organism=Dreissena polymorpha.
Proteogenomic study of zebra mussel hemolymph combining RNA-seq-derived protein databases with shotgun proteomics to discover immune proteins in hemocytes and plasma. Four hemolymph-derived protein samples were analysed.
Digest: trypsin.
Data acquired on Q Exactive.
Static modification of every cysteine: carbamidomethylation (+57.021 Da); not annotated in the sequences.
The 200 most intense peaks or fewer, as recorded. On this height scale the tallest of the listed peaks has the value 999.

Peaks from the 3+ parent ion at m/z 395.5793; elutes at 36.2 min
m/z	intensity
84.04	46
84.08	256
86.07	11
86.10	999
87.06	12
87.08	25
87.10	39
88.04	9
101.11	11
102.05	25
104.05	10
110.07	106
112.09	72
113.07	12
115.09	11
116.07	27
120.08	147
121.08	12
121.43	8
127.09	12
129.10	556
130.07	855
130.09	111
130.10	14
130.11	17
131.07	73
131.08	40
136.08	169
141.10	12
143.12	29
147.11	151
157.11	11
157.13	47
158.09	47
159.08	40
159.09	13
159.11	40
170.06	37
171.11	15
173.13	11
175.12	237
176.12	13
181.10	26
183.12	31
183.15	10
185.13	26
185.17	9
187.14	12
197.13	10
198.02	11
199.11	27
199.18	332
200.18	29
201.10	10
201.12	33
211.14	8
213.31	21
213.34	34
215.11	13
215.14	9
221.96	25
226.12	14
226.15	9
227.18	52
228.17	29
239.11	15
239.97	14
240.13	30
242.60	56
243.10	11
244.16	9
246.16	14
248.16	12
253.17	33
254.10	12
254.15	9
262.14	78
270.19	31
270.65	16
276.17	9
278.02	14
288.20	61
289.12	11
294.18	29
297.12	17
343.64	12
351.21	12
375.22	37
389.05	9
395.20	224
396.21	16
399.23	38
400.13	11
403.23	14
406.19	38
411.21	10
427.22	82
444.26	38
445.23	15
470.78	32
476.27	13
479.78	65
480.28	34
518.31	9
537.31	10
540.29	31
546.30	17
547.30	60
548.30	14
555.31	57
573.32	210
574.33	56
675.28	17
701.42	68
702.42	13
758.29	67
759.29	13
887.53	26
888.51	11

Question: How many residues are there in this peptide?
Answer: A total of 11 residues.

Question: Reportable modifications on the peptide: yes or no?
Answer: No.

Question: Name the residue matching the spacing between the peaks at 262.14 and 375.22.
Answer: The gap is 113.08, which matches leucine or isoleucine (L/I), residue mass 113.08.

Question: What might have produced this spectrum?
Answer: LIASVKPTLDK (firm, 99%)

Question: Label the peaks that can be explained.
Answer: 84.08 [Imm-K-NH3] | 86.10 [Imm-L/I] | 87.10 [Imm-L/I M+1] | 88.04 [Imm-D] | 101.11 [Imm-K] | 129.10 [y(1)-H2O] | 130.09 [y(1)-NH3] | 147.11 [y(1)] | 199.18 [a(2)] | 200.18 [a(2) M+1] | 227.18 [b(2)] | 262.14 [y(2)] | 351.21 [y(6)++] | 375.22 [y(3)] | 427.22 [internal PTLD] | 444.26 [y(8)++] | 470.78 [y(9)-H2O++] | 476.27 [y(4)] | 479.78 [y(9)++] | 480.28 [y(9)++ M+1] | 555.31 [y(5)-H2O] | 573.32 [y(5)] | 574.33 [y(5) M+1] | 701.42 [y(6)] | 702.42 [y(6) M+1] | 887.53 [y(8)]

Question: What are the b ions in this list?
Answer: b2.